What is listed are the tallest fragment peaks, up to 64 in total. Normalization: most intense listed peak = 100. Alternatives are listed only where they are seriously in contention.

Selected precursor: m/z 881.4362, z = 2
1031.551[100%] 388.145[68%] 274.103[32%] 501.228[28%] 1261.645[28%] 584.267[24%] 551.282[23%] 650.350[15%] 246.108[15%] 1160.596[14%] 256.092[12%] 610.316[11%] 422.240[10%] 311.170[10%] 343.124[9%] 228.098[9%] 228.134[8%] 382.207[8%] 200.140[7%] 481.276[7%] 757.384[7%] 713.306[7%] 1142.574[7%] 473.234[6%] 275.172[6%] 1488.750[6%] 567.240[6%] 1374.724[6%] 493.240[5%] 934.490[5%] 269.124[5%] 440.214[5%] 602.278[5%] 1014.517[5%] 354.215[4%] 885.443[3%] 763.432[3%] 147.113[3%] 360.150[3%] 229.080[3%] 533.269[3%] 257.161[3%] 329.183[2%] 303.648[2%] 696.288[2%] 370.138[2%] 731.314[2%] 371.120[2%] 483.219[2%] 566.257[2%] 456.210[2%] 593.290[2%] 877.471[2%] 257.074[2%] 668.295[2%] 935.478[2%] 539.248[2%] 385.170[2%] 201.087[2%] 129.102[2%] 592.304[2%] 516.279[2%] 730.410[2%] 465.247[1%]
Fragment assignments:
ion	m/z
y1-18	129.102
y1	147.113
int(NL-28)	200.140
int(NL)	228.134
a2	246.108
b2-18	256.092
y2-18	257.161
int(PGN)	269.124
b2	274.103
y2	275.172
int(NLT-18)	311.170
int(NLT)	329.183
a3	360.150
b3-18	370.138
b3-17	371.120
int(PGNI)	382.207
int(TEPG)	385.170
b3	388.145
y3	422.240
a4	473.234
int(PGNIV)	481.276
b4-18	483.219
b4	501.228
y9^2	516.279
y4-18	533.269
y4	551.282
b5-18	584.267
b5	602.278
int(PGNIVE)	610.316
y5	650.350
b6-18	713.306
b6	731.314
y6	763.432
y7	877.471
y8	934.490
y9-17	1014.517
y9	1031.551
y10-18	1142.574
y10	1160.596
y11	1261.645
y12	1374.724
y13	1488.750
Peptide matches:
#1 (+57.02)-SENLTEPGNIVEFQK	40%
#2 SE(+57.02)NLTEPGNIVEFQK	35%
#3 something unlisted	25%
Same sequence; the site is what is uncertain.

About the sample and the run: The sample was prepared from Amycolatopsis mediterranei S699. Conditions of this sample: material: cells. Digestion: trypsin. Spectrometer: Q Exactive.